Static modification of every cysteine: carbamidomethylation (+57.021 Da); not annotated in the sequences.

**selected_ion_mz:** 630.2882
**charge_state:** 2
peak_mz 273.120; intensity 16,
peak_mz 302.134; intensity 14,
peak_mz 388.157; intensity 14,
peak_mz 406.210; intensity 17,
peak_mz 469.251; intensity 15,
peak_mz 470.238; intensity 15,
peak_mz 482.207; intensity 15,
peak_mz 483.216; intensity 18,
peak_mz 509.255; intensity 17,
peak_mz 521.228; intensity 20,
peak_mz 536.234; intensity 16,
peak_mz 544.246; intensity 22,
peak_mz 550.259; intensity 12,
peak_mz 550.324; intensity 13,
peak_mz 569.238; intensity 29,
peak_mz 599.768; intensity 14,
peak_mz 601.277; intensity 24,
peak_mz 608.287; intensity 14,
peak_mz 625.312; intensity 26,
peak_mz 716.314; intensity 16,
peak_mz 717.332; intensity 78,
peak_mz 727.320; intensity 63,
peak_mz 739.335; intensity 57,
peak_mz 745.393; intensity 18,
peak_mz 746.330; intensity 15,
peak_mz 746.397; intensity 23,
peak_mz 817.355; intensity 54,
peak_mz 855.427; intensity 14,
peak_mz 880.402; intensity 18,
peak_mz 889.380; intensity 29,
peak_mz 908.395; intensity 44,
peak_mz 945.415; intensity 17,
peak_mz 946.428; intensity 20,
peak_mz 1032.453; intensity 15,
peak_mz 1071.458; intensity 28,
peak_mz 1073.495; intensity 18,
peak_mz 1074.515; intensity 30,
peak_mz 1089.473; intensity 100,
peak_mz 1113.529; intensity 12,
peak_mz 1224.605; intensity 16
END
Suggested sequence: AVGSGATFSHYY - confident
Chemical formula: C58H78N14O18
Error: -0.0 ppm
Matched intensity: 30%
Bond coverage: 7 of 11
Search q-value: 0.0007
Specificity: one end was not made by the enzyme
Peak annotations:
m/z 1089.473: y10+
m/z 817.355: y6+
m/z 569.238: y4+
m/z 1071.458: y10-H2O+
m/z 945.415: y8+
m/z 536.234: y10-H2O++
m/z 273.120: int. GSGA
m/z 716.314: y5+
m/z 1032.453: y9+
m/z 482.207: y3+

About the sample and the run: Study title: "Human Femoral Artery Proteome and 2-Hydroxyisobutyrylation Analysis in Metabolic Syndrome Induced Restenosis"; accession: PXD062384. Source organism: Homo sapiens. Protease used: trypsin. Instrument | timsTOF Pro. These are deconvoluted peaks, so an ion of higher charge, the precursor included, can appear at its 1+ m/z.